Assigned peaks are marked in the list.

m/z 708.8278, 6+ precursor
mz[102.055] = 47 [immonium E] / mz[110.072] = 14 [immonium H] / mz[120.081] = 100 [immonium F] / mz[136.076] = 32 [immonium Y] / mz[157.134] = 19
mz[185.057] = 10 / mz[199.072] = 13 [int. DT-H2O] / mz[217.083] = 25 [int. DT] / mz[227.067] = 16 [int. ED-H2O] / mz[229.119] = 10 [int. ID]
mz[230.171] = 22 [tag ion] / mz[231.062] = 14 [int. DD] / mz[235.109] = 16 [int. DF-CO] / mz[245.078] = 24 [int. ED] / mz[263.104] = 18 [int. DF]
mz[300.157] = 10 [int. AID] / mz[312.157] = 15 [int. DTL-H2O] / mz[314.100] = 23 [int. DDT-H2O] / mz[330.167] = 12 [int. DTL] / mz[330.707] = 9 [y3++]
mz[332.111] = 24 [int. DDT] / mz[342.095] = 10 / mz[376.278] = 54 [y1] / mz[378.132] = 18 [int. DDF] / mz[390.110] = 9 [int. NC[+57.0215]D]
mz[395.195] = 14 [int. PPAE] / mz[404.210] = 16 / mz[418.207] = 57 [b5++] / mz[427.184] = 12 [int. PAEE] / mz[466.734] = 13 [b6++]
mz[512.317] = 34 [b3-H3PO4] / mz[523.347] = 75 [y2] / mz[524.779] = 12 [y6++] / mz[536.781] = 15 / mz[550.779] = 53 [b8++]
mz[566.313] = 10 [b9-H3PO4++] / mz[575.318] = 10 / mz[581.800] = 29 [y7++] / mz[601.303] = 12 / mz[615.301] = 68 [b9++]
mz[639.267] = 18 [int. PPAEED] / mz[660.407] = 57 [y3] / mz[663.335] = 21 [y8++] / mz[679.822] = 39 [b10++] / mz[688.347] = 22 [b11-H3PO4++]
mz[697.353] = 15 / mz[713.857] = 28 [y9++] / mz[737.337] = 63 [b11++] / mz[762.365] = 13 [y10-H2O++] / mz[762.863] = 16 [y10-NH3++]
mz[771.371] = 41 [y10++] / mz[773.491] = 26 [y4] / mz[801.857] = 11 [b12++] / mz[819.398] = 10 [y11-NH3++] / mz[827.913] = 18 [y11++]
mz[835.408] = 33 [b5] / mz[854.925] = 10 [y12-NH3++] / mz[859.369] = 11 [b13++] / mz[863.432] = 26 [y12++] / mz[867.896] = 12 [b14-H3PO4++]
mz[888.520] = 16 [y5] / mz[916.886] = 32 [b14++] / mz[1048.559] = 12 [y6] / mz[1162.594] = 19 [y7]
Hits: {"[+229.1629]-GRS[+79.9663]PQPPAEEDEDDFDDTLVAIDTYNC[+57.0215]DLHFK[+229.1629]": "99%"}
Formula: C175[13C]8H274N43[15N]2O67PS
Monoisotopic mass: 4246.9084 Da
Precursor error: +3.5 ppm
Matched intensity: 93%
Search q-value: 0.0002
Protein match: Heterogeneous nuclear ribonucleoprotein U-like 1 (Hnrnpul1, D4A962)
Location: 194-225
Species: Rattus norvegicus
Measured neutral mass: 4246.923 Da

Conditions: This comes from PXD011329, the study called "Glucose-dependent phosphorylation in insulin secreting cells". Derived from Rattus norvegicus. Sample details: strain: INS-1E; material: cell lysate; medium: Krebs-Ringer bicarbonate HEPES buffer; extract: TiO2 phosphopeptide-enriched; multiplexed conditions: high glucose 16.7 mM and low glucose 2.5 mM at 5, 30 and 60 min. The proteins had been digested by trypsin. Measurements were performed with LTQ Orbitrap Elite as the instrument.